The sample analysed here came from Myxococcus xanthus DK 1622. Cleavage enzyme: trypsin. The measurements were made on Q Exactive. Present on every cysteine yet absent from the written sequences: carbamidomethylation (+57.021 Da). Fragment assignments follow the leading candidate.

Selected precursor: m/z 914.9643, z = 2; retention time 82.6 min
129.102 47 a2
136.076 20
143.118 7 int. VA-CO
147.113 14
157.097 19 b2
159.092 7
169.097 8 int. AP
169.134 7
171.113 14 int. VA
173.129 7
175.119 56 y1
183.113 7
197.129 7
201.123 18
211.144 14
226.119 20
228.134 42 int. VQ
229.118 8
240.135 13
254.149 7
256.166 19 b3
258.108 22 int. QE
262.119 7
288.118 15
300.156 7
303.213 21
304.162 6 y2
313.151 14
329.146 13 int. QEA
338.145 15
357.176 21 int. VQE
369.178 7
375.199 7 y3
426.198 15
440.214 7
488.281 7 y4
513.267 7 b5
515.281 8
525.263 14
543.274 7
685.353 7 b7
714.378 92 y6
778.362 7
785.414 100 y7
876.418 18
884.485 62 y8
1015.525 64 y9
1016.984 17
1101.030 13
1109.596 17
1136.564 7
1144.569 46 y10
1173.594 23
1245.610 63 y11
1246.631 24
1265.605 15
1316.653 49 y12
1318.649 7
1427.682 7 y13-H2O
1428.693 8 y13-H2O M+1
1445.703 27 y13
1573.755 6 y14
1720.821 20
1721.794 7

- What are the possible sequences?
  GVVQEATEMVAPELAER - high